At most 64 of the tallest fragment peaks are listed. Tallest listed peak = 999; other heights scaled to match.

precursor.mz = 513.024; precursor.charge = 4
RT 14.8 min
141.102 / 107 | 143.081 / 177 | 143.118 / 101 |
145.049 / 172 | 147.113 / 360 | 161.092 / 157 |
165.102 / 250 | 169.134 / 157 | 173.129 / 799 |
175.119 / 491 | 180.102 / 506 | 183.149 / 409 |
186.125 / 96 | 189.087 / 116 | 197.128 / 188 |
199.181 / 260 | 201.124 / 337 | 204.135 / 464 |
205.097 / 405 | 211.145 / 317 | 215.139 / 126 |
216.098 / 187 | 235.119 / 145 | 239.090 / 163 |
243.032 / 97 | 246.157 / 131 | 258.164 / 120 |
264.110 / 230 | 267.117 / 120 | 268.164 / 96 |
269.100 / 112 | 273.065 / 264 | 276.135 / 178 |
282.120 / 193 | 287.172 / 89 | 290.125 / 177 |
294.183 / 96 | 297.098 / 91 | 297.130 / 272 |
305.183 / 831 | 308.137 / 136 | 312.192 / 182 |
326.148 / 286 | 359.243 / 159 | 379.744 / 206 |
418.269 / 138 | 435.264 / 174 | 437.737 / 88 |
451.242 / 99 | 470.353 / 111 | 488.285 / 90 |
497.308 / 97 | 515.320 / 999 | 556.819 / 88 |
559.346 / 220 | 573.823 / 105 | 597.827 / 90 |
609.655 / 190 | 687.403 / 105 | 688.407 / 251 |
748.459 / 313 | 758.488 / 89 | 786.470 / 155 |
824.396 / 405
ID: STHPGKRHPIM[+15.9949]FEPLTGK
Confidence in the match: probable
Chemical formula: C91H145N27O25S | Bonds covered: 8 of 17 | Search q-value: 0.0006 | Protein: Plastocyanin-like domain-containing protein (NITMOv2_3660, A0A0K2GHG0) | Location: 655-672
Fragment matches:
141.102 / 107 <unassigned> | 143.081 / 177 <unassigned> | 143.118 / 101 <unassigned> |
145.049 / 172 <unassigned> | 147.113 / 360 <y1> | 161.092 / 157 <a2> |
165.102 / 250 <unassigned> | 169.134 / 157 <unassigned> | 173.129 / 799 <unassigned> |
175.119 / 491 <unassigned> | 180.102 / 506 <unassigned> | 183.149 / 409 <unassigned> |
186.125 / 96 <y2-18> | 189.087 / 116 <b2> | 197.128 / 188 <unassigned> |
199.181 / 260 <unassigned> | 201.124 / 337 <y4-17^2> | 204.135 / 464 <y2> |
205.097 / 405 <unassigned> | 211.145 / 317 <unassigned> | 215.139 / 126 <unassigned> |
216.098 / 187 <unassigned> | 235.119 / 145 <unassigned> | 239.090 / 163 <unassigned> |
243.032 / 97 <unassigned> | 246.157 / 131 <unassigned> | 258.164 / 120 <y5^2> |
264.110 / 230 <unassigned> | 267.117 / 120 <unassigned> | 268.164 / 96 <unassigned> |
269.100 / 112 <unassigned> | 273.065 / 264 <unassigned> | 276.135 / 178 <unassigned> |
282.120 / 193 <unassigned> | 287.172 / 89 <y3-18> | 290.125 / 177 <unassigned> |
294.183 / 96 <int PLT-18> | 297.098 / 91 <unassigned> | 297.130 / 272 <unassigned> |
305.183 / 831 <y3> | 308.137 / 136 <b3-18> | 312.192 / 182 <int PLT> |
326.148 / 286 <b3> | 359.243 / 159 <unassigned> | 379.744 / 206 <unassigned> |
418.269 / 138 <y4> | 435.264 / 174 <unassigned> | 437.737 / 88 <unassigned> |
451.242 / 99 <b8^2> | 470.353 / 111 <unassigned> | 488.285 / 90 <unassigned> |
497.308 / 97 <y5-18> | 515.320 / 999 <y5> | 556.819 / 88 <unassigned> |
559.346 / 220 <unassigned> | 573.823 / 105 <unassigned> | 597.827 / 90 <unassigned> |
609.655 / 190 <unassigned> | 687.403 / 105 <unassigned> | 688.407 / 251 <unassigned> |
748.459 / 313 <unassigned> | 758.488 / 89 <unassigned> | 786.470 / 155 <unassigned> |
824.396 / 405 <unassigned>

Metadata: Organism of origin: Nitrospira moscoviensis. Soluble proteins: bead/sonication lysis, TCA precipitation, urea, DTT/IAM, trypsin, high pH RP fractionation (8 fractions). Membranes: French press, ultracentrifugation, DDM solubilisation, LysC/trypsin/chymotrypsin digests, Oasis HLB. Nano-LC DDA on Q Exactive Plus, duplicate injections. Proteolytic enzyme: trypsin.